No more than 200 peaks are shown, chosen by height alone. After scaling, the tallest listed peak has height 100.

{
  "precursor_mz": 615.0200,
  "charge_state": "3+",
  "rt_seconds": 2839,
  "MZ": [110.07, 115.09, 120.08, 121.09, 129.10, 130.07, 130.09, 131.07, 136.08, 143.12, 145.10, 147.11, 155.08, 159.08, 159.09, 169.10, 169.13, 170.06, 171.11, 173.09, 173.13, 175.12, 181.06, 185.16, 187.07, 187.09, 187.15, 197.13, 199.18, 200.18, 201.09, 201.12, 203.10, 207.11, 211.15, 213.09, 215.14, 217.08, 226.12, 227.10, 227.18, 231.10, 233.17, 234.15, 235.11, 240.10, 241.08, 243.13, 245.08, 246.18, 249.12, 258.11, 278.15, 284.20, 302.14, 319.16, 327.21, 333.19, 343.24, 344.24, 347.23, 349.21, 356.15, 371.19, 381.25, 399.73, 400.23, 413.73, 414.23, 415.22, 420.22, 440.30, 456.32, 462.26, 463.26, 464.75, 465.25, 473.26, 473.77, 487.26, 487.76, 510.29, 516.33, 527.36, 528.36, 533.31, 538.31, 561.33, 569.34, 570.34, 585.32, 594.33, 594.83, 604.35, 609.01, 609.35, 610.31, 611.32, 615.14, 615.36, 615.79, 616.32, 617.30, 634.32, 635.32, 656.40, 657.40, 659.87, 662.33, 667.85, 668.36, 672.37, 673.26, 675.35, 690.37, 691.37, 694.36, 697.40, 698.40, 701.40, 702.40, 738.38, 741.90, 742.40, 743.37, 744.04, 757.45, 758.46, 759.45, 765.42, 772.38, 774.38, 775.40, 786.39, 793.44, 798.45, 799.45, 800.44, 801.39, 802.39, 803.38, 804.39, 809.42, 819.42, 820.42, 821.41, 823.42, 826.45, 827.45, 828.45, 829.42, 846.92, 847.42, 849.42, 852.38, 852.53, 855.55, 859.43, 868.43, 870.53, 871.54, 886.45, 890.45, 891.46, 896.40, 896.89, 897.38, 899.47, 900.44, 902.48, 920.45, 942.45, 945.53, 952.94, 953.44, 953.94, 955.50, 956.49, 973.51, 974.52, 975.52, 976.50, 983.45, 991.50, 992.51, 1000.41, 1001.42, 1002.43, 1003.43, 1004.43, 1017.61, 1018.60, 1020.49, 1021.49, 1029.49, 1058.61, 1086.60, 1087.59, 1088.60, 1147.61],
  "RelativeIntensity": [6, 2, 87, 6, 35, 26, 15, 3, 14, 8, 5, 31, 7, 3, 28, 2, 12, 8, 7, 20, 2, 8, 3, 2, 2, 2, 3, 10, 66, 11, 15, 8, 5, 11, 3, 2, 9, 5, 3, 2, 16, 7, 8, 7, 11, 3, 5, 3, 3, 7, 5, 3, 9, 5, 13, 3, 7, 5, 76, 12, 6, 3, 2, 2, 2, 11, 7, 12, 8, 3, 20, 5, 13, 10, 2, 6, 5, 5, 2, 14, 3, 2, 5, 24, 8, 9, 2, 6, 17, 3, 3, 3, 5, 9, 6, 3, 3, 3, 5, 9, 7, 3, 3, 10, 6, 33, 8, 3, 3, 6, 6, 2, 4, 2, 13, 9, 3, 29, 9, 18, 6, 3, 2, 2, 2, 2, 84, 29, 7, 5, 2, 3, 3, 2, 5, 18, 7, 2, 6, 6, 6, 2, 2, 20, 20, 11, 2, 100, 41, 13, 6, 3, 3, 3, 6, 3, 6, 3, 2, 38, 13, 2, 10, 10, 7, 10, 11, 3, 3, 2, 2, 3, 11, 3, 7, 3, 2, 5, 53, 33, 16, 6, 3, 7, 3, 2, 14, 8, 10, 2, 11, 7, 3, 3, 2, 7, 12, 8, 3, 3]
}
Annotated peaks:
- 147.11: y(1) +K
- 246.18: y(2) +V
- 343.24: y(3) +P
- 456.32: y(4) +L
- 527.36: y(5) +A
- 656.40: y(6) +E
- 757.45: y(7) +T
- 870.53: y(8) +L
- 1017.61: y(9) +F
- 171.11: b(2) +AV
- 327.21: b(3) +R
- 440.30: b(4) +I
- 569.34: b(5) +E
- 697.40: b(6) +Q
- 349.21: b(6)^2
- 826.45: b(7) +E
- 413.73: b(7)^2
- 973.51: b(8) +F
- 487.26: b(8)^2
- 1086.60: b(9) +L
- 594.33: b(10)^2 +T
- 694.36: b(12)^2 +EA
- 129.10: y(1)-H2O
- 130.09: y(1)-NH3
- 852.53: y(8)-H2O
- 809.42: b(7)-NH3
- 955.50: b(8)-H2O
- 956.49: b(8)-NH3
- 585.32: b(10)-H2O^2
- 741.90: b(13)-H2O^2
- 742.40: b(13)-NH3^2
- 143.12: a(2)
- 798.45: a(7)
- 1058.61: a(9)
- 609.01: precursor-H2O^3
- 169.13: internal PV-CO
- 173.09: internal EA-CO
- 187.15: internal LT-CO
- 197.13: internal PV
- 201.09: internal EA
- 203.10: internal TE-CO
- 211.15: internal LP
- 213.09: internal TE-H2O
- 215.14: internal LT
- 231.10: internal TE
- 240.10: internal EQ-H2O
- 243.13: internal IE
- 258.11: internal EQ
- 302.14: internal TEA
- 371.19: internal IEQ
- 381.25: internal ALPV
- 415.22: internal LTEA
- 120.08: imm(F)
- 121.09: imm(F) 13C
- 344.24: y(3) 13C
- 414.23: b(7)^2 13C
- 487.76: b(8)^2 13C
- 528.36: y(5) 13C
- 570.34: b(5) 13C
- 609.35: precursor-H2O^3 13C
- 698.40: b(6) 13C
- 758.46: y(7) 13C
- 799.45: a(7) 13C
- 827.45: b(7) 13C
- 828.45: b(7) 13C2
- 871.54: y(8) 13C
- 974.52: b(8) 13C
- 975.52: b(8) 13C2
Shortlist:
1. AVRIEQEFLTEALPVK (99%)
PTMs: none
Elemental formula: C84H139N21O25
Precursor error: +7.1 ppm
Source protein: Ribonucleoside-diphosphate reductase subunit M2 (RRM2, P31350)
Protein positions: 296-311
Protein's organism: Homo sapiens
Precursor neutral mass: 1842.038 Da
Order not fixed by the main ion series: A1-V2

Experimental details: Sample source (organism): Homo sapiens. For these spectra the fragmentation method was HCD.